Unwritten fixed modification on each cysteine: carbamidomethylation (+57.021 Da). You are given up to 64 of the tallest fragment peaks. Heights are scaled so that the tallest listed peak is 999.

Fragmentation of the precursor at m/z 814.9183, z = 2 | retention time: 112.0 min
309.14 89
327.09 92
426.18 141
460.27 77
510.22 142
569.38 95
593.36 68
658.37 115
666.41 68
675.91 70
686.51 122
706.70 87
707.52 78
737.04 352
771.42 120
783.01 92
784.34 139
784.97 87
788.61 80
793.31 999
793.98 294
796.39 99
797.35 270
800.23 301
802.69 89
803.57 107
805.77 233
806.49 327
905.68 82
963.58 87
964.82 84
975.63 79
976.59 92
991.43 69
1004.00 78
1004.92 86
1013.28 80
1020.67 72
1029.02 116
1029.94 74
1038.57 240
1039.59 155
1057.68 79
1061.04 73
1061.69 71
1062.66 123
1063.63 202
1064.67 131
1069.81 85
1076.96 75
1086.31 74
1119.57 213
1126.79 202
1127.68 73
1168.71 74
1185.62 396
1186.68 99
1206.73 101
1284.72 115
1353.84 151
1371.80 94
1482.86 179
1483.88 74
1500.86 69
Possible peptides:
* [Carbamyl]-ITSVFSERGVSFEK [85%]
Modifications: carbamylation on the N-terminus | Mass error: +0.9 ppm | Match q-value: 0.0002
Annotation: b4-H2O 426.18, y4 510.22, y10^2 593.36, y6 666.41, y12^2 686.51, y13^2 737.04, p-H2O^2 805.77, b8 963.58, y9 1038.57, y9 isotope 1039.59, b10 1119.57, y10-NH3 1168.71, y10 1185.62, y10 isotope 1186.68, b11 1206.73, y11 1284.72, y12 1371.80, b13 1482.86, b13 isotope 1483.88

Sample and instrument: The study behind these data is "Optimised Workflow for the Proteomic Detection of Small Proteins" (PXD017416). The origin of the sample is Bacillus subtilis subsp. subtilis str. 168. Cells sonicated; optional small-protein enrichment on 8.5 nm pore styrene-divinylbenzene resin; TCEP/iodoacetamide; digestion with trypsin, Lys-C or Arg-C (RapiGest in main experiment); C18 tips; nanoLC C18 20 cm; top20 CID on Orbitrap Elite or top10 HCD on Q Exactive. The sample: strain: 168 trp+; material: cells; extract: Lys-C digest; method: LTQ Orbitrap Elite, CID. Proteolysis: trypsin. Acquired with CID fragmentation. The fragment scans are low resolution (about ±0.5 m/z).